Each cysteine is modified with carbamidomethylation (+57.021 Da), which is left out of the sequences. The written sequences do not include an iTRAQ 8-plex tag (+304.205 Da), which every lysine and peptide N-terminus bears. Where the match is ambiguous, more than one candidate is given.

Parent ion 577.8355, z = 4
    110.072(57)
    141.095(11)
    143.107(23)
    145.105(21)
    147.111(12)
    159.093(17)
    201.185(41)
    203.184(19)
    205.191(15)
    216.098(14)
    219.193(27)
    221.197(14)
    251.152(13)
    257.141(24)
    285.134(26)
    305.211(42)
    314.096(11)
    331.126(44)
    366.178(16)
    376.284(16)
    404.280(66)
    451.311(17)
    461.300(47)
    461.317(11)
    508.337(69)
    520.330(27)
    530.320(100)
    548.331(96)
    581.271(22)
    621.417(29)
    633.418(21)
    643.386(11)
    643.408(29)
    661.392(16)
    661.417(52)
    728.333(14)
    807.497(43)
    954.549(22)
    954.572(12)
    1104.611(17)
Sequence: VGSLLSQDIHFWIGK
Est. probability: 99%
Modified residues: only the fixed ones | Formula: C94[13C]14H170N26[15N]2O27 | Calculated monoisotopic mass: 2307.3201 Da | Precursor error: -3.1 ppm | Explained intensity: 71% | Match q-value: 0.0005 | Source protein: HP domain-containing protein (AVIL, A0ABI7X9F4) | Residues: 51-65 | Protein's organism: Felis catus | Neutral mass: 2307.313 Da | Order taken from the database: L5-D8, I9-H10
Matched peaks: b3-H2O 530.320, b3 548.331, y2 508.337, b1 404.280, imm(H) 110.072, b4 661.417, b2 461.300, y4 807.497, cleaved tag 305.211, y3 621.417, b4-H2O 643.408, a3 520.330, internal-HF 285.134, internal-HF-CO 257.141, a4 633.418, y1 451.311, b8 1104.611, imm(W) 159.093, a1 376.284, internal-DIH 366.178, internal-SQ 216.098, y5 954.572

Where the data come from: Source species: Felis catus. Experimental condition: time: 7 days post-infection. Protease used: trypsin. Analysis was carried out on TripleTOF 5600.